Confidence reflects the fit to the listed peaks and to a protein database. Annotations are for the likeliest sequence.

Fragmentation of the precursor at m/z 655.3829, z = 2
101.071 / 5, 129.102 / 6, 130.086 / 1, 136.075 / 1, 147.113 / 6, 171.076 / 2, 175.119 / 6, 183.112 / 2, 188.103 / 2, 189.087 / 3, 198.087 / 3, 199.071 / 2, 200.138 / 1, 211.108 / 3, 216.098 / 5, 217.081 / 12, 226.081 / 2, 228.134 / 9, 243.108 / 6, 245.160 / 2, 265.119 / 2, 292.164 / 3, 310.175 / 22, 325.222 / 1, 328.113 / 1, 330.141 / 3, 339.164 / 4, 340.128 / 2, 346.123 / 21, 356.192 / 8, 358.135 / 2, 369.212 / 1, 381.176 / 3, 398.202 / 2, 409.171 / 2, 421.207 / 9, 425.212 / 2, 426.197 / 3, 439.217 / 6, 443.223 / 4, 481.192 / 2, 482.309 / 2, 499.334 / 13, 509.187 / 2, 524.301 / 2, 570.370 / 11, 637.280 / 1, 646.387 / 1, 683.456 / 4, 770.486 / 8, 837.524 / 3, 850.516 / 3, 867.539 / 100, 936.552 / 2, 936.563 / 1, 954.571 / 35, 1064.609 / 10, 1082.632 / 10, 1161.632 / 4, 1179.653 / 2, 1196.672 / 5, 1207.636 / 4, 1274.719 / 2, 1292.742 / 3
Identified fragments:
  175.119 y1
  499.334 y4
  570.370 y5
  683.456 y6
  770.486 y7
  867.539 y8
  954.571 y9
  1082.632 y10
  1196.672 y11
  228.134 b2
  356.192 b3
  443.223 b4
  482.309 y4-NH3
  850.516 y8-NH3
  936.563 y9-H2O
  1064.609 y10-H2O
  1179.653 y11-NH3
  211.108 b2-NH3
  339.164 b3-NH3
  425.212 b4-H2O
  426.197 b4-NH3
  200.138 a2
  188.103 internal-QS-CO
  198.087 internal-QS-H2O
  216.098 internal-QS
  243.108 internal-NQ
  325.222 internal-PVK
  330.141 internal-NQS
  369.212 internal-PSLA
  101.071 Imm-Q
Putative peptide: LNQSPSLAPVKR (prob. 0.99)
Modifications: none
Calculated mass: 1308.7514 Da
Intensity explained: 66%
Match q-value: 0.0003
Measured neutral mass: 1308.751 Da
Order not fixed by the main ion series: P9-K11

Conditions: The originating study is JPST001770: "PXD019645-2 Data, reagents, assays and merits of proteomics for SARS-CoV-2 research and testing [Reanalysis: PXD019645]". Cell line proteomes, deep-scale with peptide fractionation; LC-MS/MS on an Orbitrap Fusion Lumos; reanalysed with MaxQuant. Cleaved with trypsin. Spectra were acquired on Orbitrap Fusion Lumos.